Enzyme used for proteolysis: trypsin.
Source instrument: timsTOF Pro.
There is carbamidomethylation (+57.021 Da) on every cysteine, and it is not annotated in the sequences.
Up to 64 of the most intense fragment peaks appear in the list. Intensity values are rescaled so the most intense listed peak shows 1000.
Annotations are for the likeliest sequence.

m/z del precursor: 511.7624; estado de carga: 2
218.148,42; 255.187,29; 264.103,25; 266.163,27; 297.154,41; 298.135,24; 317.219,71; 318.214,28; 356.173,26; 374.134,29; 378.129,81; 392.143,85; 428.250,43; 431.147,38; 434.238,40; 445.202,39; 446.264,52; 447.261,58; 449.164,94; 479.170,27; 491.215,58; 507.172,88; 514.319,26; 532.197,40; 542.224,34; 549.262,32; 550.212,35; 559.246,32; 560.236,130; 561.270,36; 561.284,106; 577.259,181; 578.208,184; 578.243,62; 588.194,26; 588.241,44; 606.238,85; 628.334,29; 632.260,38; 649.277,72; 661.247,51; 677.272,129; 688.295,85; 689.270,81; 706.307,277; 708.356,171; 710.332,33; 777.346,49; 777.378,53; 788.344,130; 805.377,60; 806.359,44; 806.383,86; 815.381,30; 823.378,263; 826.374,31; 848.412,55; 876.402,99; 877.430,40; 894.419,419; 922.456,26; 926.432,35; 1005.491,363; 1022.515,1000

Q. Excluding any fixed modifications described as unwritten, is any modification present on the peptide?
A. No, there is none to report.

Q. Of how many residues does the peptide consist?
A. 9 amino acid residues.

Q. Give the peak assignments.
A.
218.148,y2
297.154,b3-H2O
298.135,b3-NH3
317.219,y3
374.134,internal FDE-H2O
378.129,internal DFD
392.143,internal FDE
428.250,y4-H2O
445.202,b4-NH3
446.264,y4
449.164,internal ADFD
491.215,internal FDEV
507.172,internal DFDE
549.262,a5
559.246,b5-H2O
560.236,b5-NH3
561.284,y5
577.259,b5
688.295,b6-H2O
689.270,b6-NH3
706.307,b6
708.356,y6
777.378,a7
788.344,b7-NH3
805.377,b7
806.359,y7-NH3
823.378,y7
848.412,a8
876.402,b8
894.419,y8
1022.515,prec

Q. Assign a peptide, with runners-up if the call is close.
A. KADFDEVAK (0.99)

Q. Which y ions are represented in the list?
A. y2, y3, y4, y5, y6, y7 and y8.

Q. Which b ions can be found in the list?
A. b5, b6, b7 and b8.

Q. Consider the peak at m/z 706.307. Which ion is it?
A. m/z 706.307 is labelled b6, which refers to the first 6 residues (KADFDE), charge 1+.